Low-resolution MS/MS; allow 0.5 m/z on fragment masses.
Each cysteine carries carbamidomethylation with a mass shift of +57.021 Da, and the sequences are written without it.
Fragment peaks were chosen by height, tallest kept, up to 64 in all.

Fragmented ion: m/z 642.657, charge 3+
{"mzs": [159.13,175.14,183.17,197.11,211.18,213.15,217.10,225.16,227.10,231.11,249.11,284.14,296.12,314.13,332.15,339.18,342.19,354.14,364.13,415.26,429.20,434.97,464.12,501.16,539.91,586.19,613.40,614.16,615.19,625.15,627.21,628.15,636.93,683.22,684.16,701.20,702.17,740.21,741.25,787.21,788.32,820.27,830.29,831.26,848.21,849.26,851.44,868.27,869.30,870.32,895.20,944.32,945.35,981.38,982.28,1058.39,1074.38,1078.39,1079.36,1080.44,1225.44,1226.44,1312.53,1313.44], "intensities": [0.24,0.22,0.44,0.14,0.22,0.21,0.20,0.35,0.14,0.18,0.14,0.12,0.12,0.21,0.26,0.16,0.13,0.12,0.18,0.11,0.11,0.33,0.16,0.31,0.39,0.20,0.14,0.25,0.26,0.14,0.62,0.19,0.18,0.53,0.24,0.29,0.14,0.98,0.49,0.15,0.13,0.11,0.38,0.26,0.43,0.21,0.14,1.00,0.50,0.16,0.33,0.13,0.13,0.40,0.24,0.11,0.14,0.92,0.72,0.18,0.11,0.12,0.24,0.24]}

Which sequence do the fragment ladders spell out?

Precursor (3+) at m/z 642.657: neutral mass 1924.949 Da.

y series, reading in from the C-terminus, initial value water plus a proton (19.018):
y1 175.14: +156.12 = R
y3 464.12: +288.98 = a gap that may be C(+57.02) + E (this step gives no order)
y4 627.21: +163.09 = Y
y5 740.21: +113.00 = L/I
y6 868.27: +128.06 = K/Q
y7 981.38: +113.11 = L/I
y8 1078.39: +97.01 = P
y9 1225.44: +147.05 = F
y10 1312.53: +87.09 = S
From the end of the y ladder to the whole peptide (MH+): 613.43 = a gap (residues unknown)

b series (read from the N-terminus; start 1.007, a proton):
b? 501.16: +500.15 = a gap (residues unknown)
b? 614.16: +113.00 = L/I
b? 701.20: +87.04 = S
b? 848.21: +147.01 = F
b? 1058.39: +210.18 = a gap that may be L/I + P (this step gives no order)

Result: <gap 500.15>LSFPL(K/Q)LY<gap 288.98>R, incomplete where a mass is shown. Any L could be I.

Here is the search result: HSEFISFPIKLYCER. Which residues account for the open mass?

The gap of 500.15 is HSEF, calculated 500.202.
The gap of 288.98 is C(+57.02)E, calculated 289.073.
Whole peptide: calculated 1924.951 Da, measured 1924.949.

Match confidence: 0.99
Matched peaks: y1 at 175.14, y3 at 464.12, y4 at 627.21, y4++ at 314.13, y5 at 740.21, y6 at 868.27, y7 at 981.38, y8 at 1078.39, y8++ at 539.91, y9 at 1225.44, y9++ at 613.40, y10 at 1312.53, y12++ at 787.21, y13++ at 851.44, y14++ at 895.20, b4 at 501.16, b5 at 614.16, b6 at 701.20, b7 at 848.21, b9 at 1058.39, b6-H2O at 683.22, b7-H2O at 830.29, a5 at 586.19, b3 or y8-H2O+++ at 354.14, parent-H2O+++ at 636.93, y4 isotope at 628.15, b6-H2O isotope at 684.16, b6 isotope at 702.17, y5 isotope at 741.25, b7 isotope at 849.26, y6 isotope at 869.30, y7 isotope at 982.28, y8 isotope at 1079.36, y10 isotope at 1313.44